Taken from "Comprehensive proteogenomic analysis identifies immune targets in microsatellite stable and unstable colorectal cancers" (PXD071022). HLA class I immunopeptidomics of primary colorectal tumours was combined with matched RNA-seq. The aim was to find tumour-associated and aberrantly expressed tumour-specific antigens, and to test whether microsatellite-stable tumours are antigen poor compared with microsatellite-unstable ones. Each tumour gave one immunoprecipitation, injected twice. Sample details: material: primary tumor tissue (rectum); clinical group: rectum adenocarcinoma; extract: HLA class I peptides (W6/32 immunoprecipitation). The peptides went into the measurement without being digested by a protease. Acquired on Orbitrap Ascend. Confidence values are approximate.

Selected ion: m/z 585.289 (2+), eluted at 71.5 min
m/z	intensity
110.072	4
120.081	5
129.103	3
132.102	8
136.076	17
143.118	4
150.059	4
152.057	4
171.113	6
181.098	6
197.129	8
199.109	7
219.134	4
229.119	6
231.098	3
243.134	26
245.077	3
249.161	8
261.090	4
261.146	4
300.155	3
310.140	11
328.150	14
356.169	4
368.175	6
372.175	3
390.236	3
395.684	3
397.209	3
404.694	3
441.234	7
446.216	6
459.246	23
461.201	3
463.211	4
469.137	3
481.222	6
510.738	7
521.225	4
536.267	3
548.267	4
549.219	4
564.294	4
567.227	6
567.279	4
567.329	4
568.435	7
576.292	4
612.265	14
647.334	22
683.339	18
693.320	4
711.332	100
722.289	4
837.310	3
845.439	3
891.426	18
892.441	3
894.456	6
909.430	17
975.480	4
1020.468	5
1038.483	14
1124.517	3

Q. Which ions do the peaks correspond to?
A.
132.10	y1 +L
261.15	y2 +E
459.25	y4 +PT
481.22	b4
612.27	b5 +M
711.33	b6 +V
356.17	b6^2
404.69	b7^2 +P
909.43	b8 +T
1038.48	b9 +E
243.13	y2-H2O
441.23	y4-H2O
181.10	b2-CH4SO
463.21	b4-H2O
548.27	b5-CH4SO
647.33	b6-CH4SO
693.32	b6-H2O
395.68	b7-H2O^2
845.44	b8-CH4SO
891.43	b8-H2O
446.22	b8-H2O^2
1020.47	b9-H2O
510.74	b9-H2O^2
683.34	a6
576.29	parent-H2O^2
171.11	internal PT-CO
197.13	internal PV
199.11	internal PT
231.10	internal TE
310.14	internal PTE-H2O
328.15	internal PTE
368.18	internal VHM
564.29	internal PVHMV
110.07	immonium H

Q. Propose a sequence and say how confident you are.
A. M[+15.9949]PVHMVPTEL
Conf.: 98%
Also possible: none

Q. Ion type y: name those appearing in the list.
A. y1, y2 and y4.

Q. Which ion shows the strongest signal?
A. The signal at m/z 711.332 is annotated b6: the first 6 residues (MPVHMV), charge 1+.

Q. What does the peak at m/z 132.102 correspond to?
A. Peak at m/z 132.102, assigned y1: the last residue (L), charge 1+.